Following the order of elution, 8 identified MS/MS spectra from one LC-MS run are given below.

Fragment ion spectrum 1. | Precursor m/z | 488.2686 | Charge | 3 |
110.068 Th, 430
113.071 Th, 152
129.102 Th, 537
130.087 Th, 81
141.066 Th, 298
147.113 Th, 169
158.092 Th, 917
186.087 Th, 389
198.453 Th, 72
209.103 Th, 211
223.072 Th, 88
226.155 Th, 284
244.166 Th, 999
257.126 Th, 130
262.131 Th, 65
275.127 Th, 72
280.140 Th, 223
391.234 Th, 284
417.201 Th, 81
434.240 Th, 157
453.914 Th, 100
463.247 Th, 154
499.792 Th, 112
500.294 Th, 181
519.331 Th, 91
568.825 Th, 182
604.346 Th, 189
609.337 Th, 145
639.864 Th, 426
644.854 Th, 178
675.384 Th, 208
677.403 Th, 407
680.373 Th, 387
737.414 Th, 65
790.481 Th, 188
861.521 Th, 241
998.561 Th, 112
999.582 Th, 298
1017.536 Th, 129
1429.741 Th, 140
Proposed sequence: NAAAHHAISAKFPK
Confidence: 0.99
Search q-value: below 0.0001
Ions assigned: y2 244.166, a2 158.092, y1-18 129.102, y6 677.403, b2 186.087, y2-18 226.155, y3 391.234, y8 861.521, int. AAH 280.140, int. AH 209.103, y7 790.481, y1 147.113, int. SAKF 434.240, b3 257.126, y9^2 499.792, y4 519.331, y1-17 130.087, int. AAHH 417.201, int. HH 275.127

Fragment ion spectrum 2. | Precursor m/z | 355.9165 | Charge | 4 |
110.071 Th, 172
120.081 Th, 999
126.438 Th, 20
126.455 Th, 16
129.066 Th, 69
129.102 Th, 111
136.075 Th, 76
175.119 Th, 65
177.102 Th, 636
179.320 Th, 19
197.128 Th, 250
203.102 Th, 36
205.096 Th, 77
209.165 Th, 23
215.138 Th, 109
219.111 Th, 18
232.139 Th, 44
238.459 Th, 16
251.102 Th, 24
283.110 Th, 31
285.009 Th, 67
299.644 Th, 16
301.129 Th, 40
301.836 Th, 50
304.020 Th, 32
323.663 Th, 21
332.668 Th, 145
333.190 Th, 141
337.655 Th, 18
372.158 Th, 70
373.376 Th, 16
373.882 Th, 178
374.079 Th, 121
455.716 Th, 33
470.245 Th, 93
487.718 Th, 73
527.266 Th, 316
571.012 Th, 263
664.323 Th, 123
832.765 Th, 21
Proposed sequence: GFEIM(ox)YHGHTGR
Confidence: 0.99
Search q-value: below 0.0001
Ions assigned: imm F 120.081, a2 177.102, y5 527.266, imm H 110.071, y6^2 332.668, y3 333.190, y6 664.323, y4 470.245, b2 205.096, imm Y 136.075, y8^2 487.718, y1 175.119, y2 232.139, int. YH 301.129, y8-64^2 455.716, y6-18^2 323.663

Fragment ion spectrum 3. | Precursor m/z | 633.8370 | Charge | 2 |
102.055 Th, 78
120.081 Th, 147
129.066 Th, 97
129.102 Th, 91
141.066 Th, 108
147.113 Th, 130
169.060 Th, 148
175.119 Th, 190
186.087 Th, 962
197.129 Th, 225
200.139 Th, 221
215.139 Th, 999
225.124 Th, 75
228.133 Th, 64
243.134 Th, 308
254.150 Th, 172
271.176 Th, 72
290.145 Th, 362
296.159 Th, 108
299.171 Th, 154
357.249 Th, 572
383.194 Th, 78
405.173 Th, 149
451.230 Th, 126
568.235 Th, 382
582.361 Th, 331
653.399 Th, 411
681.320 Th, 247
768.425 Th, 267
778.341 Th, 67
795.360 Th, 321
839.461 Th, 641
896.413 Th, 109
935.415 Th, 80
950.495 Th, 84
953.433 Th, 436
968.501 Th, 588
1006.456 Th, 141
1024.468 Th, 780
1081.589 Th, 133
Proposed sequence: ANIEADAPQPLK
Confidence: 0.99
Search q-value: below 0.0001
Ions assigned: b2 186.087, y8 839.461, y9 968.501, y3 357.249, y6 653.399, y5 582.361, y7 768.425, int. NI-28 200.139, b3 299.171, b2-17 169.060, y10 1081.589, y1 147.113, y1-18 129.102, y9-18 950.495, imm E 102.055, a3 271.176, int. NI 228.133
Further peaks fit a co-eluting peptide: EIAGTNLYDDR, charge 2, m/z 633.80; its peaks: y1 175.119, b2 243.134, y2 290.145, y3 405.173, y4 568.235, y5 681.320, y6 795.360, y7 896.413, y8 953.433, y9 1024.468

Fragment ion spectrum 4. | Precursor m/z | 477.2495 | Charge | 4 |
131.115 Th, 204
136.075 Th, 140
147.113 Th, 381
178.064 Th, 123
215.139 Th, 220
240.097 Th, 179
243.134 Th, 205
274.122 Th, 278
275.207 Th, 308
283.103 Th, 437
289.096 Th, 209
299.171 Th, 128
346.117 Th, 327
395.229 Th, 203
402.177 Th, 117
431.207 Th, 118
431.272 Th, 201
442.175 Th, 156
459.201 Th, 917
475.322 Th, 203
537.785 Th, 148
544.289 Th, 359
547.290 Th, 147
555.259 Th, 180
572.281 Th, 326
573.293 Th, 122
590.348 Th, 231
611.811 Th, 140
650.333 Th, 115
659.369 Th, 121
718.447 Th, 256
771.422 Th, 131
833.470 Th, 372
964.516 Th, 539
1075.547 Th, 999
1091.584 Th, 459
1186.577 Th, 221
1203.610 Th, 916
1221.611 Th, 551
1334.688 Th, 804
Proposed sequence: LC(cam)QGLLEQMDKDSIKK
Confidence: 0.99
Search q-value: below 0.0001
Ions assigned: y9-17 1075.547, b4 459.201, y10-18 1203.610, y11 1334.688, y10 1221.611, y8 964.516, y1 147.113, y7 833.470, a5 544.289, int. C(cam)QG 346.117, b5 572.281, y2 275.207, b2 274.122, y6 718.447, y5 590.348, int. LE-28 215.139, int. C(cam)Q 289.096, int. LE 243.134, y4 475.322, b5-17 555.259, b4-17 442.175, y9-18^2 537.785, int. QGL 299.171, a4 431.207, b3 402.177

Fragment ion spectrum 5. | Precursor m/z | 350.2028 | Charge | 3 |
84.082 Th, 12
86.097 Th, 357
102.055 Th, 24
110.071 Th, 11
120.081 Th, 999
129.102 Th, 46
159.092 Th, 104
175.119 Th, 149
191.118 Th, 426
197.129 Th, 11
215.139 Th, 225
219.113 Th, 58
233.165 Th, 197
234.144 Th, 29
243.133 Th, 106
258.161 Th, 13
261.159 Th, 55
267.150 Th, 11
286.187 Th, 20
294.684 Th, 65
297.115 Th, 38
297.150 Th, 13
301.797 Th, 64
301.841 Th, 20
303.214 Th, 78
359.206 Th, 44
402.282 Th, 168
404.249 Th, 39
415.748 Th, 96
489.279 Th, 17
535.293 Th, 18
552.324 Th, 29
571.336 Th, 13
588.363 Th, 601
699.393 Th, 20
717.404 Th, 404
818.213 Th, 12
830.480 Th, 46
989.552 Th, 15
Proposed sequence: AFLEWVKR
Confidence: 0.99
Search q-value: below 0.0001
Ions assigned: imm F 120.081, y4 588.363, a2 191.118, y5 717.404, imm L/I 86.097, int. LE-28 215.139, int. FL-28 233.165, y3 402.282, y1 175.119, int. LE 243.133, imm W 159.092, y6^2 415.748, y2 303.214, y4^2 294.684, b2 219.113, int. FL 261.159, y6 830.480, y5^2 359.206, imm E 102.055, y2-17 286.187, y5-18 699.393, y7^2 489.279, y4-17 571.336, imm K-17 84.082

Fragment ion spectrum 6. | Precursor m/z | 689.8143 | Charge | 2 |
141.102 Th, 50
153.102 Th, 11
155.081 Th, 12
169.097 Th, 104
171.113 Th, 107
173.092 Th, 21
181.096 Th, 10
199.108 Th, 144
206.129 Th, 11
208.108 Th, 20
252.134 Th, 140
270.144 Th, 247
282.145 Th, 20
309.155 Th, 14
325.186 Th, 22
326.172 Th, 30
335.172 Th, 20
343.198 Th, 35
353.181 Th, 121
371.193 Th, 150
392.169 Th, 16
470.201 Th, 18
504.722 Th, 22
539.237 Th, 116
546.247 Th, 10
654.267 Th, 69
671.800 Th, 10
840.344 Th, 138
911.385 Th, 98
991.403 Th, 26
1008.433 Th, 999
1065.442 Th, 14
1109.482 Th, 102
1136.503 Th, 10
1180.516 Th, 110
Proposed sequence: TPATPAWDFC(cam)GR
Confidence: 0.99
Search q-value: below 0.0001
Ions assigned: y8 1008.433, b3 270.144, b4 371.193, b2 199.108, b3-18 252.134, y6 840.344, b4-18 353.181, y4 539.237, y10 1180.516, a2 171.113, int. PA 169.097, y9 1109.482, y7 911.385, y5 654.267, int. PA-28 141.102, a4 343.198, y8-17 991.403, y8^2 504.722, int. AT 173.092, int. PAWD 470.201, y3 392.169, int. AT-18 155.081, b2-18 181.096, y9-18^2 546.247

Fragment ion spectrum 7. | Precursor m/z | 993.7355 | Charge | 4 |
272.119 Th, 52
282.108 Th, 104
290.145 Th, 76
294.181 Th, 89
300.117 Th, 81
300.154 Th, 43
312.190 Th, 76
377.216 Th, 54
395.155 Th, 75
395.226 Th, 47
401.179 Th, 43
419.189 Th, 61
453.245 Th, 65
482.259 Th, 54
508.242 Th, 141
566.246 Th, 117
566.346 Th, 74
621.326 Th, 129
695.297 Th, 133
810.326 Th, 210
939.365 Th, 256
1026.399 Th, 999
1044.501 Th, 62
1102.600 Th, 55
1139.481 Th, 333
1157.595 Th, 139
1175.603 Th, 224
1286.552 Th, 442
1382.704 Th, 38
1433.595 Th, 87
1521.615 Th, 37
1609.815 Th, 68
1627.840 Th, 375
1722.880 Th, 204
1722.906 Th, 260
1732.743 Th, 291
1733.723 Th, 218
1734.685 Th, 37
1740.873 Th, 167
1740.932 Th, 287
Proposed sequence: EPGELIQTGHIPGAINIPITTSPDSFFISEDEFEDR
Confidence: 0.90
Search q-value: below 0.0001
Ions assigned: y8 1026.399, y10 1286.552, b16 1627.840, y9 1139.481, y14 1732.743, b17 1740.932, b17-18 1722.906, y7 939.365, b11 1175.603, y6 810.326, b5-18 508.242, b11-18 1157.595, y5 695.297, b6-18 621.326, int. SPD-18 282.108, int. PIT-18 294.181, int. SPD 300.117, y2 290.145, int. PIT 312.190, b4-18 395.155, int. PGAIN 453.245, b10-18 1044.501, y3 419.189, int. GEL 300.154, y3-18 401.179, b14-18 1382.704

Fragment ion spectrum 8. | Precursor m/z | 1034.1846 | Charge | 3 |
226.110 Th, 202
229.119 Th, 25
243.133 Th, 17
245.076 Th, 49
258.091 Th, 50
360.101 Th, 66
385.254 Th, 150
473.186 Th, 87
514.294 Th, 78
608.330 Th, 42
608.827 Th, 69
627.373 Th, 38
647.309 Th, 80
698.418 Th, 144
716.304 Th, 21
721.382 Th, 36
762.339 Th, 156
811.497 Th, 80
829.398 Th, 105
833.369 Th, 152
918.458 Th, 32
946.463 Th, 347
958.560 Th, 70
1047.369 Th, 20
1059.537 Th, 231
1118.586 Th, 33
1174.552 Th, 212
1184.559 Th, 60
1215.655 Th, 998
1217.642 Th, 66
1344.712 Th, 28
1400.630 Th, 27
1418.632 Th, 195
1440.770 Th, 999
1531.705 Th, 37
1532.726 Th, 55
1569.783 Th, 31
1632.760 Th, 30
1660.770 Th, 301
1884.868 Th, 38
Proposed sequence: RDFLDDAILDEDLEPQPC(cam)FLALEPLR
Confidence: 0.99
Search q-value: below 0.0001
Ions assigned: y12 1440.770, y10 1215.655, b8 946.463, b14 1660.770, b9 1059.537, b10 1174.552, b12 1418.632, b6 762.339, b7 833.369, y3 385.254, y6 698.418, int. LDED 473.186, y7 811.497, b5 647.309, y4 514.294, y8 958.560, int. DED 360.101, int. PC(cam) 258.091, int. DE 245.076, y10^2 608.330, y5 627.373, b13 1531.705, y9 1118.586, a8 918.458, y13 1569.783, a14 1632.760, b12-18 1400.630, int. LD 229.119, int. LE 243.133

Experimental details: The sample comes from Sordaria macrospora. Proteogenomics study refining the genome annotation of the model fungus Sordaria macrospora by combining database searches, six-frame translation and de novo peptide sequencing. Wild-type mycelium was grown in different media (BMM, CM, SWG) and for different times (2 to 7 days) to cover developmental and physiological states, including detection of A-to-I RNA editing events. Sample details: strain: R19027 (wild type); genotype: wild type; genome: PRJNA391581; material: mycelium; time: 7 days; medium: BMM liquid medium; method: trypsin digestion, pH 8. Digestion protease: trypsin.